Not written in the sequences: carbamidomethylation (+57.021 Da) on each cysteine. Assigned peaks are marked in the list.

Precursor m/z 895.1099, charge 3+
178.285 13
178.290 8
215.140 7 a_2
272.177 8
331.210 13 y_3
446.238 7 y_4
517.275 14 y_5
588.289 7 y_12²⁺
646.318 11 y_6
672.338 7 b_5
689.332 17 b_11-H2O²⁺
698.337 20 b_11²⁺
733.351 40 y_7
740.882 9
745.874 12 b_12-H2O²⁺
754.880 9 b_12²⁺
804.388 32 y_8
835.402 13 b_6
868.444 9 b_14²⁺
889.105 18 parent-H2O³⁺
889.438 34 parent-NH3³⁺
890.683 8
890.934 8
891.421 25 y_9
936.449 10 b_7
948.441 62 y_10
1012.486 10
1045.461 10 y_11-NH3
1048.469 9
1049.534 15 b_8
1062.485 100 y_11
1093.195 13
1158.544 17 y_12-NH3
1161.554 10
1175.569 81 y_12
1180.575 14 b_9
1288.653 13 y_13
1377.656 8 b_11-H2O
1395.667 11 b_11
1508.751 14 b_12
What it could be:
1. IEKDWYTLMNTIINGSASEADAAR[Methyl] 70%
2. IEKDWYTLMNTIINGSASEAD[Methyl]AAR 15%
From protein: Stringent starvation protein A (sspA, P0ACA5)
Measured neutral mass: 2682.308 Da

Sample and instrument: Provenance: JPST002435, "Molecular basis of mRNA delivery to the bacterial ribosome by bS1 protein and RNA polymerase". Source organism: Escherichia coli. Experimental condition: fraction: peptide SEC fraction 7. Protease used: trypsin. Data were collected with HCD fragmentation on Orbitrap Fusion Lumos.